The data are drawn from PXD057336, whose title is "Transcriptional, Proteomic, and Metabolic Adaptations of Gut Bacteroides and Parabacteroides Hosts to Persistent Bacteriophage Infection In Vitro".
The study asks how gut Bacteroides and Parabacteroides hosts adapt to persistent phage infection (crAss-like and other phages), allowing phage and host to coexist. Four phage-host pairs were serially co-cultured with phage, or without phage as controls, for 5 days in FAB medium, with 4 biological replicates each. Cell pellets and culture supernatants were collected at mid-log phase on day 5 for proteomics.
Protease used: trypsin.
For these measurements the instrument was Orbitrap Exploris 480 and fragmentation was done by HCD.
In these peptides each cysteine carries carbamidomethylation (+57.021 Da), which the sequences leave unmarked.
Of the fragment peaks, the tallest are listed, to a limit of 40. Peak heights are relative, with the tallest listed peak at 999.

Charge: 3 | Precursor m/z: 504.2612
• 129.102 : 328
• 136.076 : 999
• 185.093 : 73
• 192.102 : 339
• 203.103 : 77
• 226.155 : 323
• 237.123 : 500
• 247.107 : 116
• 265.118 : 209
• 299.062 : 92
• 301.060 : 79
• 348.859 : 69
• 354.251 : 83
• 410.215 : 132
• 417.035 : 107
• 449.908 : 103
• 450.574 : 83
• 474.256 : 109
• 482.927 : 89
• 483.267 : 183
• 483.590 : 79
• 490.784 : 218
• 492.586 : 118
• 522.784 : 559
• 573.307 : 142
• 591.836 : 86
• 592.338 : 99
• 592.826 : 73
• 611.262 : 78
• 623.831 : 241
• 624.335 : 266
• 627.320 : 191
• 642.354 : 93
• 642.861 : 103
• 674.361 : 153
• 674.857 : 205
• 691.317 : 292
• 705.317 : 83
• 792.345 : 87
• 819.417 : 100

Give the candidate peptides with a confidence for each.
YTTTPKKPNSAM(ox)R (fairly confident)

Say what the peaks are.
136.08 imm(Y), 185.09 int TT-H2O, 203.10 int TT, 226.16 int PK, 237.12 a2, 247.11 b2-H2O, 265.12 b2, 354.25 int PKK, 410.22 y7++, 449.91 y12+++, 474.26 y8++, 482.93 parent-CH4SO+++, 490.78 y9-CH4SO++, 522.78 y9++, 573.31 y10++, 591.84 y11-CH4SO++, 592.34 y11-CH4SO++ isotope, 623.83 y11++, 624.34 y11++ isotope, 627.32 y6-CH4SO, 642.35 y12-CH4SO++, 642.86 y12-CH4SO++ isotope, 674.36 y12++, 674.86 y12++ isotope, 691.32 y6, 819.42 y7